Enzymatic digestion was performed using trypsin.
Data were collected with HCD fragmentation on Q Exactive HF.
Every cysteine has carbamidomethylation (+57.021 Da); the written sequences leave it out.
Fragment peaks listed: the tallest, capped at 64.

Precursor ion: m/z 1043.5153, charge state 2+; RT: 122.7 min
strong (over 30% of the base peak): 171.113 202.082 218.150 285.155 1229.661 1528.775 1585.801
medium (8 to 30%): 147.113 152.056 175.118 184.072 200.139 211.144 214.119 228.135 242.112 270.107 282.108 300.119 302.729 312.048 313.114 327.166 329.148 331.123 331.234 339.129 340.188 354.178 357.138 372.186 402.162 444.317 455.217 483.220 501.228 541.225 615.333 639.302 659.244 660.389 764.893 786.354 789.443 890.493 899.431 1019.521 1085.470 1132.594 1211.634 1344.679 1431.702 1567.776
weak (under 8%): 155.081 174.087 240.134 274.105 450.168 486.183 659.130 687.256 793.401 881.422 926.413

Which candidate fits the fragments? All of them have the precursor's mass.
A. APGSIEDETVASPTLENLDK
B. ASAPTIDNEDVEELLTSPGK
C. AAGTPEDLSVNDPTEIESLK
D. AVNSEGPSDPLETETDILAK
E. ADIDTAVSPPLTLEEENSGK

Option D. Matched b and y ions by option: 1 for A, 2 for B, 1 for C, 21 for D and 1 for E.

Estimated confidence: 99%
Annotated peaks: 147.113 is y1; 155.081 is internal-GP; 171.113 is b2; 174.087 is internal-NS-CO; 184.072 is internal-NS-H2O; 200.139 is y2-H2O; 202.082 is internal-NS; 211.144 is internal-PL; 214.119 is internal-VN; 218.150 is y2; 242.112 is internal-GPS; 274.105 is internal-SEG; 282.108 is internal-PSD-H2O; 285.155 is b3; 300.119 is internal-PSD; 313.114 is internal-NSE-H2O; 331.123 is internal-NSE; 331.234 is y3; 340.188 is internal-PLE; 354.178 is b4-H2O; 357.138 is internal-GPSD; 372.186 is b4; 444.317 is y4; 483.220 is b5-H2O; 501.228 is b5; 541.225 is b6-NH3; 615.333 is y11++; 639.302 is internal-PSDPLE; 660.389 is y6; 764.893 is y14++; 789.443 is y7; 793.401 is y15++; 890.493 is y8; 1019.521 is y9; 1132.594 is y10; 1211.634 is y11-H2O; 1229.661 is y11; 1344.679 is y12; 1431.702 is y13; 1528.775 is y14; 1567.776 is y15-H2O; 1585.801 is y15